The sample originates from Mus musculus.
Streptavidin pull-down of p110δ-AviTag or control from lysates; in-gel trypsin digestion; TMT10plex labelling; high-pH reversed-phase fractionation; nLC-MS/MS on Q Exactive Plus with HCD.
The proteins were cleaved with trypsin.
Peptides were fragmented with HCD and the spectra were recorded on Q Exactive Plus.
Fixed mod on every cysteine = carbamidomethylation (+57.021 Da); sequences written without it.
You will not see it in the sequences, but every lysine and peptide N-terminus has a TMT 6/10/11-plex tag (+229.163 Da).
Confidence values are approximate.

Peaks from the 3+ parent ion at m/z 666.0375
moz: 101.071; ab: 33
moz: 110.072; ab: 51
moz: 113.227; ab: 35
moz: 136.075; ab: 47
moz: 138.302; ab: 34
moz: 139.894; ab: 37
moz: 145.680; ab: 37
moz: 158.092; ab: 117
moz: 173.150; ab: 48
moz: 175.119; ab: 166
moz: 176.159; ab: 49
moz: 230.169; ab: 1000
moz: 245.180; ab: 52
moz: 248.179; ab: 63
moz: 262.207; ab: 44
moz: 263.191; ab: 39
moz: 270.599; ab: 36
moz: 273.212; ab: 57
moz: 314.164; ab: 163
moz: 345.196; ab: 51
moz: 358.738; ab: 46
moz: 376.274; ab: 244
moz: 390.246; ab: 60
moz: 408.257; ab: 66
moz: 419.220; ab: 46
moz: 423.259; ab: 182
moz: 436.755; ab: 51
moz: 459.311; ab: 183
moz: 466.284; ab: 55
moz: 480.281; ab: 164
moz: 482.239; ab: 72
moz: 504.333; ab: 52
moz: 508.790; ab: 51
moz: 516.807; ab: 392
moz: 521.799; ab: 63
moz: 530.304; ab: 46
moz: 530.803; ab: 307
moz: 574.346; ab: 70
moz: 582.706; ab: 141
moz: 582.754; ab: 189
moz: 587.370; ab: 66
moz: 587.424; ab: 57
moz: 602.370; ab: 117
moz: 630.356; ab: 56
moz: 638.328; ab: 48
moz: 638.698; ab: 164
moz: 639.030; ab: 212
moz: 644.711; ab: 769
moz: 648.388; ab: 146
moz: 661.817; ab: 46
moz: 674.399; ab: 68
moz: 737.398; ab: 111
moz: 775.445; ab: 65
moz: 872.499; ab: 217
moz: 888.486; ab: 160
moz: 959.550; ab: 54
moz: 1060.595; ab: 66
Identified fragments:
imm. Q 101.071
intact tag 230.169
b2++ 358.738
y1 376.274
b3++ 423.259
y2-CH4SO 459.311
b4++ 480.281
b5-H2O++ 521.799
b5++ 530.803
y3-CH4SO 587.370
b1 587.424
y4-CH4SO 674.399
b9++ 737.398
y5-CH4SO 775.445
y6-CH4SO 872.499
b4 959.550
b5 1060.595
Possible identities:
1. KEENTPTSQM(ox)K | 98%
Modified residues: oxidation on M10
Formula: C76[13C]12H149N18[15N]3O28S
Monoisotopic mass: 1995.0915 Da
Mass error: -0.4 ppm
Bonds covered: 7 of 10
From protein: Terminal uridylyltransferase 4 (Tut4, B2RX14)
Location: 159-169
Protein's organism: Mus musculus
Precursor neutral mass: 1995.091 Da